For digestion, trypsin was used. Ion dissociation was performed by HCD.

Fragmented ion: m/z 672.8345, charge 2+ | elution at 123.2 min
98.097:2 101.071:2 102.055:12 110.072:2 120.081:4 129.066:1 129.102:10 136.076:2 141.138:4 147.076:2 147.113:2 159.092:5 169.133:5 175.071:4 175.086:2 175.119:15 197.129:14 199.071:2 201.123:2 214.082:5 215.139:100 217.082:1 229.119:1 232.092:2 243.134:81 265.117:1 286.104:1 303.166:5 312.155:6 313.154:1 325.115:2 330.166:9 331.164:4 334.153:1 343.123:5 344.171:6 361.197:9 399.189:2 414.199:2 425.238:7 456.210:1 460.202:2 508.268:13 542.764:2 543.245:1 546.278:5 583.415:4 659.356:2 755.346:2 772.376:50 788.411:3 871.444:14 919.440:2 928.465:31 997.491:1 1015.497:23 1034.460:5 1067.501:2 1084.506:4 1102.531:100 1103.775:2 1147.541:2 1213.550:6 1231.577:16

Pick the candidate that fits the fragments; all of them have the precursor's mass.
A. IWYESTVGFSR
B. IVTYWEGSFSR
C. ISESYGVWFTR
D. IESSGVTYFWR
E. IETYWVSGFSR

D, namely IESSGVTYFWR. Matched b and y ion counts: 2 for A, 2 for B, 6 for C, 11 for D and 4 for E.

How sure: almost certain, 99%
Explained peaks: a2 at 215.14; y9 at 1102.53; b2 at 243.13; y5 at 772.38; y7 at 928.47; y8 at 1015.50; y10 at 1231.58; y1 at 175.12; y6 at 871.44; y3 at 508.27; immonium E at 102.06; y2 at 361.20; b3 at 330.17; b3-H2O at 312.16; y10-H2O at 1213.55; y2-NH3 at 344.17; immonium W at 159.09; int. SSG-H2O at 214.08; int. SSGV at 331.16; immonium F at 120.08; int. SS at 175.07; int. SSG at 232.09; int. ES-H2O at 199.07; immonium Y at 136.08; b4-H2O at 399.19; int. VT at 201.12; y9-H2O(2+) at 542.76; int. SS-CO at 147.08; y5-NH3 at 755.35; int. TY at 265.12; int. ES at 217.08; int. FW at 334.15; b5-H2O at 456.21; y8-H2O at 997.49